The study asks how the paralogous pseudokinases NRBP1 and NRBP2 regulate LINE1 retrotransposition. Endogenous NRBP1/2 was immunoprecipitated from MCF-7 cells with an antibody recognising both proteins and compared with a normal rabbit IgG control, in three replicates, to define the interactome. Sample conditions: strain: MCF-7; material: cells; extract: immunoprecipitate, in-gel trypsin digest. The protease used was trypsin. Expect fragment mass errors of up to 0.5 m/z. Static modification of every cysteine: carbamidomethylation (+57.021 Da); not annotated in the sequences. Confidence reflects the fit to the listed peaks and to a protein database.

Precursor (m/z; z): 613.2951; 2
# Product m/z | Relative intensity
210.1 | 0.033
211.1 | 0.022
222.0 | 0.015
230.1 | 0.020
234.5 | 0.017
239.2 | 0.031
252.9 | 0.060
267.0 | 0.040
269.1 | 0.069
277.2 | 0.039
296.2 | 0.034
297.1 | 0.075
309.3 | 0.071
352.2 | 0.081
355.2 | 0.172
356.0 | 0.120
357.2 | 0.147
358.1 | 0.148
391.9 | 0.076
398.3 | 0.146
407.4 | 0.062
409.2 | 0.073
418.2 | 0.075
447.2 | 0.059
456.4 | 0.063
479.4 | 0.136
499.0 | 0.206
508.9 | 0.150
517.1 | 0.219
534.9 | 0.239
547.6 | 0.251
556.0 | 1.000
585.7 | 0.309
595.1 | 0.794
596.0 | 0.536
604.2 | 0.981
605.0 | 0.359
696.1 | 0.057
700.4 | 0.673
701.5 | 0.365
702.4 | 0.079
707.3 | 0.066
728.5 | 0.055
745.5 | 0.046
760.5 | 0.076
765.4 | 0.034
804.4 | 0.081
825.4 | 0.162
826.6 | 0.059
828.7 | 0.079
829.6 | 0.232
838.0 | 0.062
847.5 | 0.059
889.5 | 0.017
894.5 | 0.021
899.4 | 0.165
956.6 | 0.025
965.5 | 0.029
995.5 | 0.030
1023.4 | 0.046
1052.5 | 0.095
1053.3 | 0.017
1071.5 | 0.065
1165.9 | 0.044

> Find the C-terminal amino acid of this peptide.
It is arginine (R).

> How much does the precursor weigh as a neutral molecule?
From (m/z − 1.00728) × 2 we get 1224.576 Da.

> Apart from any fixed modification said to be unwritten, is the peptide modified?
No, none.

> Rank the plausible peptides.
DGGPAQPHGPHR (prob. 0.99)

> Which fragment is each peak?
b3+ = 230.1, b4-H2O+ = 309.3, b5+ = 398.3, y3+ = 409.2, y9++ = 499.0, y11++ = 556.0, p-H2O++ = 604.2, y6+ = 700.4, y6+ M+1 = 701.5, b8+ = 760.5, y8+ = 899.4

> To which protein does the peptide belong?
Tubulin epsilon and delta complex protein 1 (TEDC1, Q86SX3), residues 421 to 432.

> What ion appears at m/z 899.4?
The ion at m/z 899.4 is y8+, corresponding to the last 8 residues (AQPHGPHR), charge 1+.